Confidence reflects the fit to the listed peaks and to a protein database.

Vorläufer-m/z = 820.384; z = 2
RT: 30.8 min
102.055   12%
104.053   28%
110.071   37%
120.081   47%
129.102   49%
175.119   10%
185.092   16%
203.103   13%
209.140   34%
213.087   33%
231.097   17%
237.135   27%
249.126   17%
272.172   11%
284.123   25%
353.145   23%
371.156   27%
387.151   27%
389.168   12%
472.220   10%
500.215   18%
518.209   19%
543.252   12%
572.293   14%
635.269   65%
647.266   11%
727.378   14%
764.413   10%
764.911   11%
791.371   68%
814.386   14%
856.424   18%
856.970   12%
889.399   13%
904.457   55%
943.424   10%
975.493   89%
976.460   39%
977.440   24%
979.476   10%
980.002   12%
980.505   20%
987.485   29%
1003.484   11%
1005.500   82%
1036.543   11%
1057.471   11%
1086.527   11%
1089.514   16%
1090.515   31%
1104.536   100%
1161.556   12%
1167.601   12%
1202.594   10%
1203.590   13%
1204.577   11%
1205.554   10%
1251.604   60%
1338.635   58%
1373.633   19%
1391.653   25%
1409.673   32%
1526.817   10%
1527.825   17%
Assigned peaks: 249.126 = y2 +MV | 635.269 = y6 | 791.371 = y7 +R | 904.457 = y8 +L | 975.493 = y9 +A | 1104.536 = y10 +E | 1251.604 = y11 +F | 1338.635 = y12 +S | 1409.673 = y13 +A | 231.097 = b2 +ET | 389.168 = b4 +AS | 1005.500 = b9 | 1391.653 = b13 | 1086.527 = y10-H2O | 213.087 = b2-H2O | 284.123 = b3-H2O | 371.156 = b4-H2O | 647.266 = b6-H2O | 987.485 = b9-H2O | 1373.633 = b13-H2O | 102.055 = a1 | 203.103 = a2 | 185.092 = int PS | 387.151 = int PSSD | 104.053 = imm. M | 120.081 = imm. F
Suggested sequence: ETASFEALRPSSDMV (99%)
Modified residues: none
Formula: C69H110N18O26S
Explained intensity: 60%
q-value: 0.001
Species: Akkermansia muciniphila
Precursor neutral mass: 1638.753 Da
Termini: one end was not made by the enzyme
Residues whose order the peaks leave open: E1-T2, P10-D13, M14-V15

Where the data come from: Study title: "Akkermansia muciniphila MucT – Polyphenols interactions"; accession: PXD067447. The analysed material came from Akkermansia muciniphila ATCC BAA-835. Conditions of this sample: strain: MucT (ATCC BAA-835); material: cells; medium: basal medium; treatment: vehicle control; time: 12 h. Peptides were generated by digestion with trypsin. Note that the data were acquired on Orbitrap Exploris 480 with HCD fragmentation.